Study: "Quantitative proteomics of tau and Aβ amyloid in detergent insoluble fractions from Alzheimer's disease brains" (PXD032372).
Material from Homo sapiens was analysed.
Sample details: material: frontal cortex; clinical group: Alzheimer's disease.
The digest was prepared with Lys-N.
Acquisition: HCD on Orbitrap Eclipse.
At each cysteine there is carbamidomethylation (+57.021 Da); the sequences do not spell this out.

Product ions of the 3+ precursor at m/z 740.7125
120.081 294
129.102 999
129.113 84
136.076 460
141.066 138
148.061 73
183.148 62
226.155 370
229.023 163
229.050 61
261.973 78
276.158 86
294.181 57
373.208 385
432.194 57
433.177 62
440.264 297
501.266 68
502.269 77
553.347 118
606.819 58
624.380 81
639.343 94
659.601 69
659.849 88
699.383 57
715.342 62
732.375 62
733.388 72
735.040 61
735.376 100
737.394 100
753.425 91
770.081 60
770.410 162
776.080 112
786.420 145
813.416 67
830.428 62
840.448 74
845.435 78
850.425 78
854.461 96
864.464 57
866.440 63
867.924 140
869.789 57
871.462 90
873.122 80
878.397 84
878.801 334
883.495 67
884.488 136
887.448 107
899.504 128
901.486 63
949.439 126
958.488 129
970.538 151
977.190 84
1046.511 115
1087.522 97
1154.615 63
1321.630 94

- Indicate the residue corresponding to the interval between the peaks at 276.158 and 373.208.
  Delta = 97.050; match: proline (P) (residue mass 97.053).

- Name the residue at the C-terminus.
  Residue: glutamate (E).

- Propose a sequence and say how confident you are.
  KFSLYFLAYEDKNDIPKE
Certainty: almost certain
Other contenders: none in contention

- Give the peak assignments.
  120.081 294 Imm-F
129.102 999 unknown
129.113 84 unknown
136.076 460 Imm-Y
141.066 138 unknown
148.061 73 y(1)
183.148 62 unknown
226.155 370 unknown
229.023 163 unknown
229.050 61 unknown
261.973 78 unknown
276.158 86 y(2)
294.181 57 unknown
373.208 385 y(3)
432.194 57 unknown
433.177 62 unknown
440.264 297 unknown
501.266 68 unknown
502.269 77 unknown
553.347 118 unknown
606.819 58 unknown
624.380 81 unknown
639.343 94 b(5)
659.601 69 unknown
659.849 88 unknown
699.383 57 unknown
715.342 62 unknown
732.375 62 unknown
733.388 72 unknown
735.040 61 prec-NH3³⁺
735.376 100 prec-NH3³⁺ iso1
737.394 100 unknown
753.425 91 unknown
770.081 60 unknown
770.410 162 unknown
776.080 112 unknown
786.420 145 b(6)
813.416 67 unknown
830.428 62 unknown
840.448 74 unknown
845.435 78 unknown
850.425 78 unknown
854.461 96 unknown
864.464 57 unknown
866.440 63 unknown
867.924 140 b(14)²⁺
869.789 57 unknown
871.462 90 unknown
873.122 80 unknown
878.397 84 unknown
878.801 334 unknown
883.495 67 unknown
884.488 136 unknown
887.448 107 unknown
899.504 128 b(7)
901.486 63 unknown
949.439 126 unknown
958.488 129 y(8)
970.538 151 b(8)
977.190 84 unknown
1046.511 115 y(17)²⁺
1087.522 97 y(9)
1154.615 63 unknown
1321.630 94 y(11)
Likely interfering peptide: KLRRESWEREVKQLQEETPPGGPLTEALPPAR (5+, m/z 740.40): y(4) 440.264, y(5) 553.347, y(6) 624.380, y(7) 753.425